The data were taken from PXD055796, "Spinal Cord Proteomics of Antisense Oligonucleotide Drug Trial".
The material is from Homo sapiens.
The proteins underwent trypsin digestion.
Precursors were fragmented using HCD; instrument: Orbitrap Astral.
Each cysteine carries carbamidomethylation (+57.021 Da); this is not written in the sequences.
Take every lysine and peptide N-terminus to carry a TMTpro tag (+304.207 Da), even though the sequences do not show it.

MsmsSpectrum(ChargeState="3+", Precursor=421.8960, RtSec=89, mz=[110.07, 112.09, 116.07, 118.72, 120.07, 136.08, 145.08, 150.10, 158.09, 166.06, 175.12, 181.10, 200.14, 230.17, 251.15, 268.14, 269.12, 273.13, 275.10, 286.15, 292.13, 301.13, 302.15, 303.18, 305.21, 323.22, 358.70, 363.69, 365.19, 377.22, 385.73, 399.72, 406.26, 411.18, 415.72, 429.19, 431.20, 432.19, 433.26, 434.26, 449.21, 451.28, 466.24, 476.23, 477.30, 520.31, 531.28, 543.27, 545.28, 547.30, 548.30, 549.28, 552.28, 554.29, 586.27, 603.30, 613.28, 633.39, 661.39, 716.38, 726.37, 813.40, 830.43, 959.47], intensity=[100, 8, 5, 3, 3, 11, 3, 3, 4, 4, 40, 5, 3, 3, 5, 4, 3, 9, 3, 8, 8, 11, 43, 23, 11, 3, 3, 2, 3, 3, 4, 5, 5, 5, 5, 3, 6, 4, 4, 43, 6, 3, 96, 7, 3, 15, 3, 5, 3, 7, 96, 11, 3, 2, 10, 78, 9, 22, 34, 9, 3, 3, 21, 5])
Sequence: ENIHYQR
Assignment confidence: 99%
Mods: only the fixed ones
Precursor mass error: -2.4 ppm
Matched intensity: 85%
Cleavages seen: 6 of 6
Observed mass: 1262.666 Da
Order taken from the database: none
Fragment ions: 175.12 -> y1; 303.18 -> y2; 466.24 -> y3; 603.30 -> y4; 302.15 -> y4^2; 716.38 -> y5; 358.70 -> y5^2; 830.43 -> y6; 415.72 -> y6^2; 434.26 -> b1; 548.30 -> b2; 661.39 -> b3; 399.72 -> b4^2; 545.28 -> b6^2; 158.09 -> y1-17; 286.15 -> y2-17; 449.21 -> y3-17; 586.27 -> y4-17; 813.40 -> y6-17; 531.28 -> b2-17; 406.26 -> a1; 520.31 -> a2; 633.39 -> a3; 251.15 -> internal IH; 273.13 -> internal HY-28; 292.13 -> internal YQ; 301.13 -> internal HY; 365.19 -> internal NIH; 429.19 -> internal HYQ; 110.07 -> immonium H; 112.09 -> immonium R-17; 136.08 -> immonium Y; 305.21 -> intact tag